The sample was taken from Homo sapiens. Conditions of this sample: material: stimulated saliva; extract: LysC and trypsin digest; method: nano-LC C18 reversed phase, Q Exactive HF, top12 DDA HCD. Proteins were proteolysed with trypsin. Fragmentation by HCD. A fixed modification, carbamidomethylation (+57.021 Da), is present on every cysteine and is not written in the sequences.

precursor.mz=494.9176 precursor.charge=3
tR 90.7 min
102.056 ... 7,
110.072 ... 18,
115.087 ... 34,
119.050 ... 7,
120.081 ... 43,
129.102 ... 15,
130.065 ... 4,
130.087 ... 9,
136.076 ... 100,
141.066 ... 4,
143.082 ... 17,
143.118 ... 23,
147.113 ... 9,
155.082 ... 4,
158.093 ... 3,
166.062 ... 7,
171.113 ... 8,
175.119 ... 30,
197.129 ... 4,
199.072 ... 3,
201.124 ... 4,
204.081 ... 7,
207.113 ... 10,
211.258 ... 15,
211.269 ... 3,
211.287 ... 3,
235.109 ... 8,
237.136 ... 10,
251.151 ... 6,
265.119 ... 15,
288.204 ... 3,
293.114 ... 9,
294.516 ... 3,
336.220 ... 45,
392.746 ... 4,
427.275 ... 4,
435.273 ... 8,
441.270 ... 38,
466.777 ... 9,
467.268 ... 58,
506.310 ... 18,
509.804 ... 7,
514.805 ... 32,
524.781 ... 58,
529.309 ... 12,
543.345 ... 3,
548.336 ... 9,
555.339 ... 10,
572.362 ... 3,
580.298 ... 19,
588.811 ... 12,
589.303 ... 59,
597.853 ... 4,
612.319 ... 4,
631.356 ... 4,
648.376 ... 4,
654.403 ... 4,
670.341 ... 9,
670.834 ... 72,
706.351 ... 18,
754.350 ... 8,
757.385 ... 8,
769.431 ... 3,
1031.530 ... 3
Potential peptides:
  AAYEDFN[Deamidated]VQLRR: 0.99
Modifications: deamidation on N7 | Precursor error: +3.2 ppm | Backbone bonds with an ion: 8 of 11 | Species: Homo sapiens | Neutral mass: 1481.731 Da | Order not fixed by the main ion series: F6-N7, Q9-R11
Ion assignments: 102.056: Imm-E; 115.087: a2; 120.081: Imm-F; 136.076: Imm-Y; 143.082: b2; 158.093: y1-NH3; 175.119: y1; 207.113: internal-AY-CO; 235.109: internal-AY; 265.119: internal-YE-CO; 293.114: internal-YE; 336.220: y5 2+; 427.275: y3-NH3; 467.268: y7 2+; 524.781: y8 2+; 555.339: y4-NH3; 572.362: y4; 580.298: y9-H2O 2+; 589.303: y9 2+; 654.403: y5-NH3; 670.834: y10 2+; 706.351: y11 2+; 769.431: y6-NH3; 1031.530: y8-NH3